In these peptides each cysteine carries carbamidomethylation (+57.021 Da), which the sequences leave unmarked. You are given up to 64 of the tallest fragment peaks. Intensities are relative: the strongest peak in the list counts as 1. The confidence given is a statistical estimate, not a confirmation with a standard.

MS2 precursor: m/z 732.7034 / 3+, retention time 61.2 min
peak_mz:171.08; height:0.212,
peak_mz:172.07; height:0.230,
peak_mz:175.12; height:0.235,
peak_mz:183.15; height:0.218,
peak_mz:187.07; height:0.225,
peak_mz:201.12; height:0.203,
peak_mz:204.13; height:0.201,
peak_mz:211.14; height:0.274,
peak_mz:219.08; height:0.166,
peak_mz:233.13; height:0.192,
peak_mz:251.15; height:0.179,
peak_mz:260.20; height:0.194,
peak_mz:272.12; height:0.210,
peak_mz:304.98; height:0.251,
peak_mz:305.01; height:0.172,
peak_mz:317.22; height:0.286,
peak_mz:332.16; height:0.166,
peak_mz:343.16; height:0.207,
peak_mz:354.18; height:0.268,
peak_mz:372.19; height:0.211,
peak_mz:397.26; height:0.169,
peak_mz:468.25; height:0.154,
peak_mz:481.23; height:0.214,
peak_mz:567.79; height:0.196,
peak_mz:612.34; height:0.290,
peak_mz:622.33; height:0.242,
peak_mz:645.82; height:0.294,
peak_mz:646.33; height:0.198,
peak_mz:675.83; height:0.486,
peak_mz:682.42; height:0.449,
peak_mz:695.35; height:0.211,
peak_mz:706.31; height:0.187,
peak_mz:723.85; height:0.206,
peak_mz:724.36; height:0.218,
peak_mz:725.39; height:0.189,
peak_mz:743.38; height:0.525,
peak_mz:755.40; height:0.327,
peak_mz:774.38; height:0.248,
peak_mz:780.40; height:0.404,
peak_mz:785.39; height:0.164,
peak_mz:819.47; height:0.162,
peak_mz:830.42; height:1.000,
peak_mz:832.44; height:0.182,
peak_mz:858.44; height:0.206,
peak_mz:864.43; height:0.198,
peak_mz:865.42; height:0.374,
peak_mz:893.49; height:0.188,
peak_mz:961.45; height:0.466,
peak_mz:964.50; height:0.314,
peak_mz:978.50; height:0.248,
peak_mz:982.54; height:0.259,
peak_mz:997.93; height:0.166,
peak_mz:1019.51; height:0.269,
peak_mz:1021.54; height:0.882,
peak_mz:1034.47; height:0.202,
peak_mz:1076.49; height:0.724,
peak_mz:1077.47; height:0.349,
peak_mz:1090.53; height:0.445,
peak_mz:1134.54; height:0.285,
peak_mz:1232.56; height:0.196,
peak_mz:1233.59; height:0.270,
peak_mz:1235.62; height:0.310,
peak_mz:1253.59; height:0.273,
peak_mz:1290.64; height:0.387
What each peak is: 260.20 [y(2) +LK]; 397.26 [y(3) +H]; 612.34 [y(5) +NT]; 743.38 [y(6) +M]; 830.42 [y(7) +S]; 961.45 [y(8) +M]; 481.23 [y(8)++]; 1076.49 [y(9) +D]; 1232.56 [y(11) +GV]; 172.07 [b(2) +NG]; 372.19 [b(4) +TV]; 622.33 [b(6) +IH]; 780.40 [b(8) +GT]; 893.49 [b(9) +I]; 1021.54 [b(11) +AG]; 1235.62 [b(13) +VD]; 354.18 [b(4)-H2O]; 468.25 [b(5)-NH3]; 272.12 [internal GVD]; 343.16 [internal AGVD]
Best candidate: NGTVIHGTIAGVDMSMNTHLK
Confidence in the match: 99%
Other candidates: nothing close
Monoisotopic mass: 2195.0827 Da
Precursor error: +2.6 ppm
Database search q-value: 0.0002
Stretches of unproven order: N1-G2, T3-V4, I5-H6, G7-T8, N17-T18, L20-K21

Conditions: Protease: trypsin. The spectra come from Q Exactive HF-X, and fragmentation was by HCD.